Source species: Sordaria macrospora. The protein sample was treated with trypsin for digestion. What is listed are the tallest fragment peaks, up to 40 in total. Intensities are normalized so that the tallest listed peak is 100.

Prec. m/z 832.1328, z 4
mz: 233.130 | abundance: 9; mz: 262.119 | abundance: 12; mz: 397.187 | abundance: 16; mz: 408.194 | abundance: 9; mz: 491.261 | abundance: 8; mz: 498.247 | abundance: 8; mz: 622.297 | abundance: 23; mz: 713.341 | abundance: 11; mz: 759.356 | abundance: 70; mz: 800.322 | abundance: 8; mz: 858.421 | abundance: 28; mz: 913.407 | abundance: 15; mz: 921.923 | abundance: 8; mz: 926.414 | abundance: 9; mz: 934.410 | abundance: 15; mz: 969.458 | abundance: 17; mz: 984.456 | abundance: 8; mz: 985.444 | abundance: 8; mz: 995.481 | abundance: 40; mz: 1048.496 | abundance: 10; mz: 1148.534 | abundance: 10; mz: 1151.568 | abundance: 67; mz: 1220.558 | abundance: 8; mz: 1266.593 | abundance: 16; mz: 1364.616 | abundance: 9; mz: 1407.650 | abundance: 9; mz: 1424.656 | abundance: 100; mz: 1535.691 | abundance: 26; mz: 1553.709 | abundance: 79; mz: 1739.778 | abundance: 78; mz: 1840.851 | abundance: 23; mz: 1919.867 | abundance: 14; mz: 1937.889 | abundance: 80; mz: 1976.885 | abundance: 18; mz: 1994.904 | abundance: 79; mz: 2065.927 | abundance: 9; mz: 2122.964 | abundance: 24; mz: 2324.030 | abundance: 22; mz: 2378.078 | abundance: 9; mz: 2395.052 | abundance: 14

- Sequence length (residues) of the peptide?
  Its length is 32 residues.

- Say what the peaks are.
  491.261 = y4 | 622.297 = y5 | 759.356 = y6 | 858.421 = y7 | 995.481 = y8 | 498.247 = y8++ | 1151.568 = y10 | 1266.593 = y11 | 1424.656 = y13 | 1553.709 = y14 | 1739.778 = y15 | 1840.851 = y16 | 1937.889 = y17 | 969.458 = y17++ | 1994.904 = y18 | 2065.927 = y19 | 2122.964 = y20 | 2324.030 = y23 | 2395.052 = y24 | 913.407 = y27+++ | 262.119 = b3 | 1407.650 = y13-NH3 | 1535.691 = y14-H2O | 1919.867 = y17-H2O | 1976.885 = y18-H2O | 2378.078 = y24-NH3 | 800.322 = b7-H2O | 984.456 = b9-H2O

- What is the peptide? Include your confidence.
  * GFGYYETIAGGSGAGPTWEGTDGVHVHMTNTR	99%

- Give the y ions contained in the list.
  y4, y5, y6, y7, y8, y10, y11, y13, y14, y15, y16, y17, y18, y19, y20, y23, y24 and y27.